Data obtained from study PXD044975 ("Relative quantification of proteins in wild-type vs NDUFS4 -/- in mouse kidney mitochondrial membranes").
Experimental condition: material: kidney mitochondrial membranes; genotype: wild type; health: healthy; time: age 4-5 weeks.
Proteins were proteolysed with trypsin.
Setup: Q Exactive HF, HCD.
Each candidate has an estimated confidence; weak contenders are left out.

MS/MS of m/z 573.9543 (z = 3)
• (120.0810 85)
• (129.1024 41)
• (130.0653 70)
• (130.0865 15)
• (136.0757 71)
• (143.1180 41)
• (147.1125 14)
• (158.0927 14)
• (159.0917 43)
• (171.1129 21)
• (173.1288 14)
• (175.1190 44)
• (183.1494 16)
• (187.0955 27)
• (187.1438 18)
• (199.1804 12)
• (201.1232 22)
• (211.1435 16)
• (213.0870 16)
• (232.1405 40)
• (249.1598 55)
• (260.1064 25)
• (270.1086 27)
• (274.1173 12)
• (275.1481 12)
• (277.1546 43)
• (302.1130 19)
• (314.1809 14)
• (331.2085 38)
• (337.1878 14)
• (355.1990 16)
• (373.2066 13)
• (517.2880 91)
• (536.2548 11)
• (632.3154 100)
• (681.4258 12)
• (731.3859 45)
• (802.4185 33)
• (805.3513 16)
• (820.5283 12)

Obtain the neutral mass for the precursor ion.
1718.841 Da; that is (m/z − 1.00728) times 3.

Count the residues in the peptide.
15 residues long.

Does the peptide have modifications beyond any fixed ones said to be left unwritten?
No reportable modification.

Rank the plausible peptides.
YLMQPDGLAVDWVGR
Estimated confidence: secure
Other candidates: none

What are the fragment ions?
136.0757 is Y immonium | 143.1180 is int(GL-CO) | 158.0927 is y1-NH3 | 159.0917 is W immonium | 171.1129 is int(GL) | 175.1190 is y1 | 213.0870 is int(PD) | 232.1405 is y2 | 249.1598 is a2 | 260.1064 is int(MQ) | 270.1086 is int(PDG) | 274.1173 is int(DW-CO) | 277.1546 is b2 | 302.1130 is int(DW) | 314.1809 is y3-NH3 | 331.2085 is y3 | 517.2880 is y4 | 536.2548 is b4 | 632.3154 is y5 | 731.3859 is y6 | 802.4185 is y7 | 805.3513 is b7

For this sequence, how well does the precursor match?
The deviation from the calculated m/z of 573.9556 is -2.3 ppm.

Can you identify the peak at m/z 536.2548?
The peak at m/z 536.2548 is the ion b4, which here means the first 4 residues (YLMQ), charge 1+.

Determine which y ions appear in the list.
y1, y2, y3, y4, y5, y6 and y7.